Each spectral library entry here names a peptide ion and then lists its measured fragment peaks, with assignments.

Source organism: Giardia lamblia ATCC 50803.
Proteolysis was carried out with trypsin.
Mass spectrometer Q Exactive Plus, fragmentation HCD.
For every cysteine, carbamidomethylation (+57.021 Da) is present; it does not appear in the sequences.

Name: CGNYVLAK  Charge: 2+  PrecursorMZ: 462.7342
1. 66.633(0.11)
2. 70.066(0.37)
3. 72.081(0.56) [immonium V]
4. 74.061(0.15)
5. 84.045(0.12)
6. 84.081(0.20) [immonium K-17]
7. 86.097(1.00) [immonium L/I]
8. 101.071(0.08)
9. 102.055(0.10)
10. 104.053(0.61)
11. 110.072(0.14)
12. 120.081(0.09)
13. 129.102(0.27) [y1-18]
14. 130.086(0.12) [y1-17]
15. 133.043(0.19) [a1]
16. 136.076(0.16) [immonium Y]
17. 143.118(0.12)
18. 147.113(0.24) [y1]
19. 175.119(0.13)
20. 187.144(0.11)
21. 197.128(0.14)
22. 201.070(0.11)
23. 201.123(0.23) [y2-17]
24. 215.139(0.13)
25. 218.059(0.09) [b2]
26. 218.150(0.18) [y2]
27. 219.080(0.15)
28. 229.118(0.08)
29. 247.075(0.36)
30. 262.151(0.38)
31. 331.234(0.13) [y3]
32. 359.029(0.24)
33. 360.027(0.08)
34. 429.088(0.10)
35. 430.303(0.08) [y4]
36. 478.226(0.09)
37. 565.258(0.35)
38. 678.342(0.26)
39. 696.368(0.15)
40. 793.369(0.21)
Confidence: secure, 99%

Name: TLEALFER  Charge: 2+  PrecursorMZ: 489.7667
1. 70.066(0.15)
2. 72.081(0.08)
3. 74.061(0.10) [a1]
4. 84.045(0.05) [immonium E-18]
5. 84.081(0.26)
6. 86.097(0.69) [immonium L/I]
7. 88.040(0.09)
8. 101.071(0.07)
9. 102.055(0.05) [immonium E]
10. 120.081(0.12) [immonium F]
11. 129.102(0.16)
12. 130.086(0.12)
13. 132.102(0.04)
14. 136.076(0.18)
15. 141.066(0.04)
16. 143.118(0.06)
17. 147.113(0.13)
18. 159.076(0.21)
19. 175.119(0.12) [y1]
20. 187.071(0.07)
21. 187.144(1.00) [a2]
22. 215.139(0.25) [b2]
23. 237.123(0.03)
24. 243.134(0.04) [internal LE]
25. 251.103(0.06)
26. 260.196(0.07)
27. 263.141(0.03)
28. 302.582(0.04)
29. 304.161(0.04) [y2]
30. 451.235(0.07)
31. 564.314(0.08) [y4]
32. 580.732(0.03)
33. 589.331(0.03)
34. 589.706(0.04)
35. 603.698(0.05)
36. 631.259(0.04)
37. 635.352(0.21) [y5]
38. 640.265(0.04)
39. 746.385(0.05) [y6-18]
40. 764.394(0.44) [y6]
Confidence: secure, 99%